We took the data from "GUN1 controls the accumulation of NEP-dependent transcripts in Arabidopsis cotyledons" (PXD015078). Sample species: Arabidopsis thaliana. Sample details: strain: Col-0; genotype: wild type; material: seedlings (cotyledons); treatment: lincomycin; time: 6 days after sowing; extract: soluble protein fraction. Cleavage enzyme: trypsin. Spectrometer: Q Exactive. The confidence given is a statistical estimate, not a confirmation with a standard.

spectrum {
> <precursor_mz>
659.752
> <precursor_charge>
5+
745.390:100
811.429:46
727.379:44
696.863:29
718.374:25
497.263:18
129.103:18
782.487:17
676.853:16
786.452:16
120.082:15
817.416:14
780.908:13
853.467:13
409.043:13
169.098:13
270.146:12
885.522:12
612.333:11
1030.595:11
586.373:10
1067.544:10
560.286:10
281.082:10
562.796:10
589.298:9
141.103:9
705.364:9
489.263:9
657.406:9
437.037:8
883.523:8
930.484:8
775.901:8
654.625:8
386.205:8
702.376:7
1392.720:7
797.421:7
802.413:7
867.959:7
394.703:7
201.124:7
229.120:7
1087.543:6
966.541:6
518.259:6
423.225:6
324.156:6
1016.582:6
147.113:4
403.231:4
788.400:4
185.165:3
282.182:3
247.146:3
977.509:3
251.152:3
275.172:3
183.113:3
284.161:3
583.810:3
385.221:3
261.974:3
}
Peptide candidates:
1. KLAGDQNLHFVETPALAPPEVHIDIADQQK	0.99
Calculated monoisotopic mass: 3293.7044 Da; Explained intensity: 74%; Precursor neutral mass: 3293.724 Da
Labelled peaks:
- imm(F), 120.082
- y1-H2O, 129.103
- internal PA-CO, 141.103
- y1, 147.113
- internal PA, 169.098
- internal VE-CO, 201.124
- internal VE, 229.120
- internal FV, 247.146
- internal LH, 251.152
- internal TPA, 270.146
- y2, 275.172
- internal PAL, 282.182
- internal PPE, 324.156
- y3-H2O, 385.221
- y3-NH3, 386.205
- y3, 403.231
- internal PPEV, 423.225
- b9++, 489.263
- y13+++, 497.263
- y4, 518.259
- internal PPEVH, 560.286
- b10++, 562.796
- y10++, 583.810
- y5, 589.298
- b11++, 612.333
- b12++, 676.853
- y12++, 696.863
- y6, 702.376
- b13-H2O++, 718.374
- b7, 727.379
- y13++, 745.390
- b14++, 775.901
- y14++, 780.908
- b15-H2O++, 802.413
- b15++, 811.429
- y7, 817.416
- b16++, 867.959
- y8, 930.484
- b9, 977.509
- y9, 1067.544
- y12, 1392.720